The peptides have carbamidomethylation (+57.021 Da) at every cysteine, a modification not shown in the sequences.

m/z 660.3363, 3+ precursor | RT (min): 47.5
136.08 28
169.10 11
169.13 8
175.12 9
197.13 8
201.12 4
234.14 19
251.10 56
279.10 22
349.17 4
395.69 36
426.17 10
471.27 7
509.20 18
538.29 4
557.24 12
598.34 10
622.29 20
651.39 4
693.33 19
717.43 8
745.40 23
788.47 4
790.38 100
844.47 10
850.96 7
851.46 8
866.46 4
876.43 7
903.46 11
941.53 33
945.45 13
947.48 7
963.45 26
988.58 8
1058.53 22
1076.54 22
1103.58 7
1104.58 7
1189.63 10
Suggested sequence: DYFLLSHSLLPALCDSK
Match confidence: 99%
Other possibilities: n/a
Molecular formula: C90H139N21O27S
Error: +0.0 ppm
Share of listed intensity explained: 77%
Bonds covered: 11 of 16
Species: Homo sapiens
Measured neutral mass: 1977.987 Da
Residues the ladder does not order: D1-Y2, L4-H7, S16-K17
Peak assignments:
136.08 Imm-Y
169.10 PA internal
201.12 LS internal
234.14 y2
251.10 a2
279.10 b2
349.17 y3
395.69 y7^2
426.17 b3
509.20 y4
557.24 PALCD internal
622.29 y5
693.33 y6
790.38 y7
850.96 y15^2
851.46 y15^2 isotope
876.43 b7
903.46 y8
945.45 b8-H2O
963.45 b8
1058.53 b9-H2O
1076.54 b9
1103.58 y10
1104.58 y10 isotope
1189.63 b10

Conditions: The sample derives from Homo sapiens. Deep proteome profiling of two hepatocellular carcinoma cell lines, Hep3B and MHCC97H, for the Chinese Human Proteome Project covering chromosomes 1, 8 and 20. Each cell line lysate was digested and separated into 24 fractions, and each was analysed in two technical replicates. Sample conditions: run type: fraction series; strain: Hep3B; material: cells; health: hepatocellular carcinoma; method: Q Exactive, data-dependent LC-MS/MS; fraction: fraction 17. Peptides were fragmented with HCD.